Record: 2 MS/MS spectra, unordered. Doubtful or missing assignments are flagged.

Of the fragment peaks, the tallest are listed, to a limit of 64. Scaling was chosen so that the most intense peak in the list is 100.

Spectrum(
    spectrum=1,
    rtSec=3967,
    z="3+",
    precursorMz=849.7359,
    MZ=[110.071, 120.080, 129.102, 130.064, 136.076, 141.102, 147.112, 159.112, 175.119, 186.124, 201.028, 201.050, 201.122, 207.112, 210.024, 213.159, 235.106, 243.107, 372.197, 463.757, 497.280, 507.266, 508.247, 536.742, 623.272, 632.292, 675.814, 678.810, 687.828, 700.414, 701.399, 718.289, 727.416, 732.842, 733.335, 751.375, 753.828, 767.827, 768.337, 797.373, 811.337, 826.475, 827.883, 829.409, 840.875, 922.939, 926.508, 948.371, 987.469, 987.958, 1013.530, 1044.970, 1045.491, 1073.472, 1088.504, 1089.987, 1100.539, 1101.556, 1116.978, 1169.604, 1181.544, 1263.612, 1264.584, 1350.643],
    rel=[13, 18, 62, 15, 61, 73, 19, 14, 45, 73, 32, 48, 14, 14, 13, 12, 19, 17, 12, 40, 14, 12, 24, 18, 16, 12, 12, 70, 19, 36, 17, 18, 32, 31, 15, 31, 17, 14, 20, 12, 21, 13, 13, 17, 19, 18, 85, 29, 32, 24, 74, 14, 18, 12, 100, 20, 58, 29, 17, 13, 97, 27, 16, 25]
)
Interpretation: (+57.02)-KWSDEC(+57.02)REETGVSPEGINQLR [65%]; alternatively K(+57.02)WSDEC(+57.02)REETGVSPEGINQLR [20%]
The doubt is over which residue is modified.
Identified fragments (top candidate): 175.119 y1 | 186.124 b1 | 372.197 b2 | 463.757 y8^2+ | 507.266 y9^2+ | 700.414 y6 | 718.289 b11^2+ | 767.827 b12^2+ | 811.337 b13^2+ | 922.939 y16^2+ | 926.508 y8 | 987.469 y17^2+ | 1013.530 y9 | 1044.970 y18^2+ | 1088.504 y19^2+ | 1169.604 y11 | 1181.544 y20^2+

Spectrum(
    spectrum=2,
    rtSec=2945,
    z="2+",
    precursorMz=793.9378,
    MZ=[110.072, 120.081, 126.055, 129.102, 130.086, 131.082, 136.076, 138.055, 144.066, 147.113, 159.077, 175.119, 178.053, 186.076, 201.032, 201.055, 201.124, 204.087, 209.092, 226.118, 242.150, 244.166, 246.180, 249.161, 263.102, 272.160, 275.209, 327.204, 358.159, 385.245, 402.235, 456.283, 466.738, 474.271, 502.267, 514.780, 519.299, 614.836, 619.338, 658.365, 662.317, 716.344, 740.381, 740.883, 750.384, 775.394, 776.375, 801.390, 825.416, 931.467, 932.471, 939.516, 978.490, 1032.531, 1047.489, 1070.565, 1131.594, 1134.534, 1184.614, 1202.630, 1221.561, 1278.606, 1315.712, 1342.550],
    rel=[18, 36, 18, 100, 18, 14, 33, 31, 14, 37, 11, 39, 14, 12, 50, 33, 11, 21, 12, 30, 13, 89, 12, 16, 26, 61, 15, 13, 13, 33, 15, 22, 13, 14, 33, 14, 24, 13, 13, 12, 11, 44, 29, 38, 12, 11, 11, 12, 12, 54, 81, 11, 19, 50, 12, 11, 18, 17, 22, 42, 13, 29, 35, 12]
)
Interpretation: (+57.02)-TIIAVTSKPC(+57.02)QVGR [75%]; alternatively something unlisted [25%]
Identified fragments: 131.082 a1 | 159.077 b1 | 175.119 y1 | 244.166 a2 | 272.160 b2 | 385.245 b3 | 456.283 b4 | 658.365 y12^2+ | 716.344 y6 | 931.467 y8 | 1032.531 y9 | 1131.594 y10 | 1184.614 y11-H2O | 1202.630 y11 | 1315.712 y12

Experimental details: The sample was obtained from Tenebrio molitor. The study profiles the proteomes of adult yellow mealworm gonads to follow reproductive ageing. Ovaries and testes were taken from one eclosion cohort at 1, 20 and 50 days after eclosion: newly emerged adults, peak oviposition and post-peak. Sample details: material: ovary; time: 1 days post-eclosion. The proteins were cleaved with trypsin. Mass spectrometer Q Exactive HF, fragmentation HCD.